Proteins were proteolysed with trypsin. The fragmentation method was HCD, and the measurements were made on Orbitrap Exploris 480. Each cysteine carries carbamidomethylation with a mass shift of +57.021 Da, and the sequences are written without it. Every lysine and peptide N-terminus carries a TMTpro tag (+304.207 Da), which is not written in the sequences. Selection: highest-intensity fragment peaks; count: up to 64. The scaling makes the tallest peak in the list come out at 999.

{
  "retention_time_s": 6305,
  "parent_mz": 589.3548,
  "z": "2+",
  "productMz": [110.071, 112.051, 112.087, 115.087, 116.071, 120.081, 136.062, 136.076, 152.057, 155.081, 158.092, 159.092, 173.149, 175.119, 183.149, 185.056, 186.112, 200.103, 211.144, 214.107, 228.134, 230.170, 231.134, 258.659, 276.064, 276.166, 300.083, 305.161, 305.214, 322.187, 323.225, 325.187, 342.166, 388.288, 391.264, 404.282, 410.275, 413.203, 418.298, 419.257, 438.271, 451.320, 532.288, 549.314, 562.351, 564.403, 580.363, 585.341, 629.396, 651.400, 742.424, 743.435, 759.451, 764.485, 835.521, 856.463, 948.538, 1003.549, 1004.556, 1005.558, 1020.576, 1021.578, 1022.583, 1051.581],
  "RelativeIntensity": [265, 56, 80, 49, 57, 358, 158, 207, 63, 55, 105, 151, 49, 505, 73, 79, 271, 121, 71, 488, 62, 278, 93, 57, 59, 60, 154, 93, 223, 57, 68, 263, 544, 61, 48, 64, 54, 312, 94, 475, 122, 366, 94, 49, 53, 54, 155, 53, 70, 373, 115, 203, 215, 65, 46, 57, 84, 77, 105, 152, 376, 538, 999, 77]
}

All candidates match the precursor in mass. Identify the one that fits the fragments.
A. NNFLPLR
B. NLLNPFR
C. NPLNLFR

Choice C, NPLNLFR.

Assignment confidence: confident, 99%
Ions assigned: 112.09 [immonium R-NH3]; 120.08 [immonium F]; 158.09 [y(1)-NH3]; 175.12 [y(1)]; 305.16 [y(2)-NH3]; 305.21 [whole tag]; 322.19 [y(2)]; 325.19 [PLN internal]; 391.26 [a(1)]; 419.26 [b(1)]; 438.27 [PLNL internal]; 532.29 [y(4)-NH3]; 549.31 [y(4)]; 585.34 [PLNLF internal]; 629.40 [b(3)]; 742.42 [y(6)-NH3]; 743.44 [b(4)]; 759.45 [y(6)]